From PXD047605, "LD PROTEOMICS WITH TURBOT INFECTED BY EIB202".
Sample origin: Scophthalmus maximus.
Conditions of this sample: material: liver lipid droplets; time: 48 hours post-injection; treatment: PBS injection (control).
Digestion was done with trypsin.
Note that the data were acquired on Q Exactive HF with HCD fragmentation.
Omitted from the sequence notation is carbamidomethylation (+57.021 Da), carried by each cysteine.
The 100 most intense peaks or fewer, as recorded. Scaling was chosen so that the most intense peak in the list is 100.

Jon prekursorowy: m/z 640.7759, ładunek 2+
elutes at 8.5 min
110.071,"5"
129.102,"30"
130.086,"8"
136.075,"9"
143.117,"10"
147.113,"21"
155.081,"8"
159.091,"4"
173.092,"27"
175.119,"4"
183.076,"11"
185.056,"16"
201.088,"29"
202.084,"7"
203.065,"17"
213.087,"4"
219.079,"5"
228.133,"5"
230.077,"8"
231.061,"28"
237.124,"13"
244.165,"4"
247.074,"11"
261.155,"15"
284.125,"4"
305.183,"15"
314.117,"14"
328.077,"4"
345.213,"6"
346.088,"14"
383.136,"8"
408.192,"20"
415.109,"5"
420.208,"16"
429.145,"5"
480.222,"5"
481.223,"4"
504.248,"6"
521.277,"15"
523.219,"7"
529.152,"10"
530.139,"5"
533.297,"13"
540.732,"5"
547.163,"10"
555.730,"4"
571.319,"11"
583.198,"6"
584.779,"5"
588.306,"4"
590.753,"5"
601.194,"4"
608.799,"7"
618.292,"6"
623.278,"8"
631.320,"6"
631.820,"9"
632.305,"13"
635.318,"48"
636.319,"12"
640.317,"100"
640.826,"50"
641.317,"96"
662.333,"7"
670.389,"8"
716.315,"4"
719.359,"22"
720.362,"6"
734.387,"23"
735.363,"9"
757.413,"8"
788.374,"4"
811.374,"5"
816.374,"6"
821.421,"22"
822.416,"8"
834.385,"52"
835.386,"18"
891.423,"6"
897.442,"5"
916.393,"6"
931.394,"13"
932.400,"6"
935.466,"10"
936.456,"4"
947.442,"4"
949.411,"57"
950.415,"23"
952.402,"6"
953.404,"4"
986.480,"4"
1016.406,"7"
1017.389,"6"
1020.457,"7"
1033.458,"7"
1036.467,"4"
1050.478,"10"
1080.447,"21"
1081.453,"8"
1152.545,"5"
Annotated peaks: 147.113: y1+ +K; 261.155: y2+ +N; 408.192: y3+ +M(ox); 521.277: y4+ +L; 635.318: y5+ +N; 734.387: y6+ +V; 821.421: y7+ +S; 935.466: y8+ +N; 231.061: b2+ +DD; 346.088: b3+ +D; 547.163: b5+ +NS; 129.102: y1-H2O+; 130.086: y1-NH3+; 504.248: y4-NH3+; 571.319: y5-CH4SO+; 618.292: y5-NH3+; 670.389: y6-CH4SO+; 1033.458: y9-NH3+; 328.077: b3-H2O+; 529.152: b5-H2O+; 530.139: b5-NH3+; 203.065: a2+; 636.319: y5+ M+1
Putative peptide: DDDNSVNLM(ox)NK
Conf.: 99%
Precursor mass error: +1.7 ppm | Bond coverage: 9 of 10 | Order taken from the database: none